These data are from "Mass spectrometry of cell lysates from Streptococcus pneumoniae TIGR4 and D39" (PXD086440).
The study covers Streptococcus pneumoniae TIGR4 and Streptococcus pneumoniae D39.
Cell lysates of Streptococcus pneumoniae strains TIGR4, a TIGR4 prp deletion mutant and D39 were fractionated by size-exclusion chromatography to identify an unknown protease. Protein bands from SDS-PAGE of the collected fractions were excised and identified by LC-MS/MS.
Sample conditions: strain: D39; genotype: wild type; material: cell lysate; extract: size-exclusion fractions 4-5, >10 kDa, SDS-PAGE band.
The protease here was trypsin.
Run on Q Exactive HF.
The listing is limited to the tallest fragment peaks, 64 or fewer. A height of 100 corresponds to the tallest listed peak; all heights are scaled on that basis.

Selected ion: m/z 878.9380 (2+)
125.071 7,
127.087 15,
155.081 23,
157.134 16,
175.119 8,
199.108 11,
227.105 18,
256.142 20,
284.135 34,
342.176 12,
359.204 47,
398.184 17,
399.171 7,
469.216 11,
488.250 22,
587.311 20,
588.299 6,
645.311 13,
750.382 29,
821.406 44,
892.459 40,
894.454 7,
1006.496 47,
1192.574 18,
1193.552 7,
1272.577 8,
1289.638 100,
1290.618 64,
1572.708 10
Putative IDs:
- AIGPEPWNAAYVEPSR	99%
Precursor mass error: +1.9 ppm | Source protein: Glycine--tRNA ligase alpha subunit (glyQ, Q04JM7) | Location: 46-61
Annotated peaks:
m/z 127.087: internal GP-CO
m/z 155.081: internal GP
m/z 157.134: a2
m/z 175.119: y1
m/z 199.108: internal PE-CO
m/z 227.105: internal PE
m/z 342.176: y3-NH3
m/z 359.204: y3
m/z 398.184: internal PWN
m/z 469.216: internal PWNA
m/z 488.250: y4
m/z 587.311: y5
m/z 645.311: y11++
m/z 750.382: y6
m/z 821.406: y7
m/z 892.459: y8
m/z 1006.496: y9
m/z 1192.574: y10
m/z 1272.577: y11-NH3
m/z 1289.638: y11